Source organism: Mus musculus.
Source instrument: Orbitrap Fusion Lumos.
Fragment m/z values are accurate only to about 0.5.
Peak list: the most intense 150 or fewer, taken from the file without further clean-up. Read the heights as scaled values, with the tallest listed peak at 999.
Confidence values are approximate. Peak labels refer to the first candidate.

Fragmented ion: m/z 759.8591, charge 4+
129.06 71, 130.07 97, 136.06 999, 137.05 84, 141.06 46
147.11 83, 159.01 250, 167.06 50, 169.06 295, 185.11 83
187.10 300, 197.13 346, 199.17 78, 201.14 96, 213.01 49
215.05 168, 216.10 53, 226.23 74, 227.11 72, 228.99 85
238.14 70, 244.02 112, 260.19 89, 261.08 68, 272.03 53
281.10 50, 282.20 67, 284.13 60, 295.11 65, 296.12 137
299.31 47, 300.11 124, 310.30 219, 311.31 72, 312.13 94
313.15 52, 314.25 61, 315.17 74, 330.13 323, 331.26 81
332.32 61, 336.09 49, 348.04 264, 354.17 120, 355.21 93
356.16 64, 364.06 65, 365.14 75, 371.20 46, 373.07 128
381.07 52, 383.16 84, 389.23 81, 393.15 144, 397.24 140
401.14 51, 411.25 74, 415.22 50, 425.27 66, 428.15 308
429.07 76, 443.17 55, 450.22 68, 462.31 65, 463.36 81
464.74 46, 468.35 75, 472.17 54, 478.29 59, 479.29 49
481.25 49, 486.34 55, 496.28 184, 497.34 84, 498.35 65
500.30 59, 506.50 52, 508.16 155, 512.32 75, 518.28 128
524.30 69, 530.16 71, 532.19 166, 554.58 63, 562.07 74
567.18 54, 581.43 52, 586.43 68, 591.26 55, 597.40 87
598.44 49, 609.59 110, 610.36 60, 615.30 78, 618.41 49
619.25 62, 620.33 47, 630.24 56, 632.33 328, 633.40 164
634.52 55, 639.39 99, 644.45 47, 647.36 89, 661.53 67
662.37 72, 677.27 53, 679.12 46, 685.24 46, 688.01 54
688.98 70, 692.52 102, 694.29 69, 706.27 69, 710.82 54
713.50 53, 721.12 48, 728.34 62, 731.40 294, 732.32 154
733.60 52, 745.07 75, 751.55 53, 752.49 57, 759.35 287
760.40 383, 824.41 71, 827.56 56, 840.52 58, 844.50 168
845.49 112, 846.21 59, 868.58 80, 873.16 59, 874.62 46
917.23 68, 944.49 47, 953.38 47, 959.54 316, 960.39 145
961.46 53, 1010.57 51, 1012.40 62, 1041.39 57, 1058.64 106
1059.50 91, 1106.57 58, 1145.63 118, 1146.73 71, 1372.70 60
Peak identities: 147.11 (y1) | 260.19 (y2) | 389.23 (y3) | 518.28 (y4) | 632.33 (y5) | 731.40 (y6) | 844.50 (y7) | 959.54 (y8) | 1058.64 (y9) | 1145.63 (y10) | 187.10 (b2) | 300.11 (b3) | 397.24 (b4) | 496.28 (b5) | 1106.57 (b11) | 130.07 (y1-NH3) | 371.20 (y3-H2O) | 500.30 (y4-H2O) | 615.30 (y5-NH3) | 169.06 (b2-H2O) | 282.20 (b3-H2O) | 478.29 (b5-H2O) | 692.52 (b7-H2O) | 159.01 (a2) | 633.40 (y5 M+1) | 732.32 (y6 M+1) | 845.49 (y7 M+1) | 960.39 (y8 M+1) | 1146.73 (y10 M+1)
Proposed sequence: ADLPVITIDPAS[+79.9663]PQS[+79.9663]PESVDLVNEELK
Assignment confidence: 0.80
Close rivals: ADLPVIT[+79.9663]IDPAS[+79.9663]PQSPESVDLVNEELK (0.05); ADLPVIT[+79.9663]IDPASPQS[+79.9663]PESVDLVNEELK (0.05)
The fragments leave the site open.
Protein's organism: Mus musculus
Measured neutral mass: 3035.407 Da